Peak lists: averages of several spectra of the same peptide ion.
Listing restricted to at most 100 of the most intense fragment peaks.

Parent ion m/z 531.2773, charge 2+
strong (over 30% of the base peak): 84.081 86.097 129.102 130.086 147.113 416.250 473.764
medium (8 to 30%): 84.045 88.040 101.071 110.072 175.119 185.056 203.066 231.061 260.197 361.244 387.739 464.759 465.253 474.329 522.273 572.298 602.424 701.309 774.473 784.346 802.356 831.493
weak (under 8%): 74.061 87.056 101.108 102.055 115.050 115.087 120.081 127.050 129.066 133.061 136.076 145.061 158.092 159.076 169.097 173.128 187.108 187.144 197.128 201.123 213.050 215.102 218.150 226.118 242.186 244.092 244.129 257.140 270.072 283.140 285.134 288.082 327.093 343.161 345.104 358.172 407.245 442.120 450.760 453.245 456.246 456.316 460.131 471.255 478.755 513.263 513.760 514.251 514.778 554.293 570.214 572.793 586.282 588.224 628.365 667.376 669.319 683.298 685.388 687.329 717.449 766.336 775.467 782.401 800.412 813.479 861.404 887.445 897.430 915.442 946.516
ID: DN[+0.9840]GGDKLTIK [very high]
Calculated monoisotopic mass: 1060.5401 Da; Matched intensity: 75%; Cleavages seen: 9 of 9; Protein: Thiosulfate-binding protein (cysP, P16700); Order not shown by the fragments: none
Annotation:
147.113 y1
260.197 y2
361.244 y3
474.329 y4
602.424 y5
717.449 y6
774.473 y7
387.739 y7^2+
831.493 y8
416.250 y8^2+
946.516 y9
473.764 y9^2+
231.061 b2
288.082 b3
345.104 b4
460.131 b5
588.224 b6
701.309 b7
802.356 b8
915.442 b9
129.102 y1-18
130.086 y1-17
242.186 y2-18
456.316 y4-18
813.479 y8-18
407.245 y8-18^2+
464.759 y9-18^2+
465.253 y9-17^2+
213.050 b2-18
270.072 b3-18
327.093 b4-18
442.120 b5-18
570.214 b6-18
683.298 b7-18
784.346 b8-18
897.430 b9-18
88.040 a1
203.066 a2
887.445 a9
522.273 precursor-18^2+
87.056 int(GG-28)
115.050 int(GG)
244.129 int(DK)
358.172 int(GGDK)
74.061 immonium T
84.081 immonium K-17
86.097 immonium L/I
101.108 immonium K
775.467 y7 M+1

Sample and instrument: This sample is of Escherichia coli origin. Fragmentation | HCD.